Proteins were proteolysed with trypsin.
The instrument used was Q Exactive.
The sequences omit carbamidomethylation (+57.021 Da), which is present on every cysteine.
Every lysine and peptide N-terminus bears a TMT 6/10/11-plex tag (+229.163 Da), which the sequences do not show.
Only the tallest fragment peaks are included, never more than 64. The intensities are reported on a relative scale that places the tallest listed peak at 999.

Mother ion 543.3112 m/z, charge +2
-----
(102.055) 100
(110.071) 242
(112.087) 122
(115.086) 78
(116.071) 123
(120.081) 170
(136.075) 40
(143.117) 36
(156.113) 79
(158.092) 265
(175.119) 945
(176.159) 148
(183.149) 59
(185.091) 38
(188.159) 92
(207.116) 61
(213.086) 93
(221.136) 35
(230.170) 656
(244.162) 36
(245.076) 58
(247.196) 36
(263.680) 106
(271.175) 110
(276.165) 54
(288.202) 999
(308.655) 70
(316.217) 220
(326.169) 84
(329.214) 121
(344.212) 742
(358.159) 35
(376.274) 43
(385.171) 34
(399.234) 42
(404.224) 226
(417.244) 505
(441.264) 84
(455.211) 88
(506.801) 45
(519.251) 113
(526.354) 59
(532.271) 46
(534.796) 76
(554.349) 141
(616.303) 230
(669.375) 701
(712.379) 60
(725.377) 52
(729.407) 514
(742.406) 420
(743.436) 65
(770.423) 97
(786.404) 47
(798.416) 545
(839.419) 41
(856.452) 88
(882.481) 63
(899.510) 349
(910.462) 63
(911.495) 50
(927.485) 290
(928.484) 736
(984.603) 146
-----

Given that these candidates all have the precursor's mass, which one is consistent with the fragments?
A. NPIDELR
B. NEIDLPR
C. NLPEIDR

The answer is A. The b and y ion matches total 11 for A, 4 for B and 6 for C.

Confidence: high
Explained peaks: y1 (175.119), y2 (288.202), y3 (417.244), y4 (532.271), y6 (742.406), b1 (344.212), b2 (441.264), b3 (554.349), b4 (669.375), b5 (798.416), b6 (911.495), y1-NH3 (158.092), y2-NH3 (271.175), y3-H2O (399.234), y6-NH3 (725.377), a1 (316.217), a3 (526.354), a5 (770.423), prec-NH3(2+) (534.796), internal-DE (245.076), internal-PID (326.169), internal-IDE (358.159), internal-PIDE (455.211), Imm-E (102.055), Imm-R-NH3 (112.087), intact tag (230.170)